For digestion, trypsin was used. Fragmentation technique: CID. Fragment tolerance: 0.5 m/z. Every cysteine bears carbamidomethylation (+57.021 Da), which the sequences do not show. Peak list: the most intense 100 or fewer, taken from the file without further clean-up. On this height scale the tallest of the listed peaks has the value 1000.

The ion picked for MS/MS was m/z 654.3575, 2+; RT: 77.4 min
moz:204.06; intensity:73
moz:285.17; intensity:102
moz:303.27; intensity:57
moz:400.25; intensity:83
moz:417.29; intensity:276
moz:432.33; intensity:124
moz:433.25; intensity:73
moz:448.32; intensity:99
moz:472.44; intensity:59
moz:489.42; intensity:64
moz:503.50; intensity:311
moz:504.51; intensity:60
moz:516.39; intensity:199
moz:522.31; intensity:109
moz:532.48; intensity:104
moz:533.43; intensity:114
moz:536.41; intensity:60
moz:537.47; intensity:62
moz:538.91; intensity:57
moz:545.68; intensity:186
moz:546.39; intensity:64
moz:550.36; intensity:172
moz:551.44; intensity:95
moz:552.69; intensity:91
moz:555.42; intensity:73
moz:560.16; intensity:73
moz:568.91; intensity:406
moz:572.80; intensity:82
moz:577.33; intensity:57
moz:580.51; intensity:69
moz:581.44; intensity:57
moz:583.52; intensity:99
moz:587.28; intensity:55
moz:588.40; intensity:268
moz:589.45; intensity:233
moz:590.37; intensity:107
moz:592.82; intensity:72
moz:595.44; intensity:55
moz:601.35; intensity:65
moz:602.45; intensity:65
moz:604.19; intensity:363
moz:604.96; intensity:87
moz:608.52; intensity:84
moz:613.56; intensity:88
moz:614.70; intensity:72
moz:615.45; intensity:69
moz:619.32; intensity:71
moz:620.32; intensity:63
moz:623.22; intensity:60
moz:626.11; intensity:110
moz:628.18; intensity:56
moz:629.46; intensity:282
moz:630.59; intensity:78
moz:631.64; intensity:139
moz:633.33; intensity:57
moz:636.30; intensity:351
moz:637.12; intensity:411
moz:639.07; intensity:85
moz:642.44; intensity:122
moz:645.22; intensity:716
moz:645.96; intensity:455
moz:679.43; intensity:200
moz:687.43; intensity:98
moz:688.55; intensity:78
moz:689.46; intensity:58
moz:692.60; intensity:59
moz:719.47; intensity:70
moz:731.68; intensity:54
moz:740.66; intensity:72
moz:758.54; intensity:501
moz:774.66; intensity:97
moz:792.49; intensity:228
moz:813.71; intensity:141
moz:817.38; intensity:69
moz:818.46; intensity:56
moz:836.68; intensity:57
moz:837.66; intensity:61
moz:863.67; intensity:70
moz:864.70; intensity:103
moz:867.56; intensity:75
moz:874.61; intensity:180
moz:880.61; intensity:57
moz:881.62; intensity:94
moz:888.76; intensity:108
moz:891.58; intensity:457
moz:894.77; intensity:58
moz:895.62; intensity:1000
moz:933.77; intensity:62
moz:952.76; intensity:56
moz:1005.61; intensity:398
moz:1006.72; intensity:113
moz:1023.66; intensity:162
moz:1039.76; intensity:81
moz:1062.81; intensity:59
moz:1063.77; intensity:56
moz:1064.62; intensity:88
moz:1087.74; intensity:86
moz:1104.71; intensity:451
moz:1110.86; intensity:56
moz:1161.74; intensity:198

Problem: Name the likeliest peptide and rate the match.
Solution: {"GNLQHELVNVGK": "99%"}

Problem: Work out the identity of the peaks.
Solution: y3 (303.27); y4 (417.29); y5 (516.39); y6 (629.46); y7 (758.54); y8 (895.62); y8(2+) (448.32); y9 (1023.66); y10(2+) (568.91); y11(2+) (626.11); b3 (285.17); b5 (550.36); b6 (679.43); b7 (792.49); b8 (891.58); b9 (1005.61); b10 (1104.71); b11 (1161.74); b5-17 (533.43); b8-17 (874.61); b10-17 (1087.74); a5 (522.31); b9(2+) or y9-18(2+) (503.50); p-18(2+) (645.22); y6 iso1 (630.59); b9 iso1 (1006.72)

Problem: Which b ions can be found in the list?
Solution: b3, b5, b6, b7, b8, b9, b10 and b11.

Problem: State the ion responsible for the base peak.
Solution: The ion at m/z 895.62 is y8, corresponding to the last 8 residues (HELVNVGK), charge 1+.

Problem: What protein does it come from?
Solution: Large ribosomal subunit protein uL2 (rplB, A6QJ89), residues 196 to 207.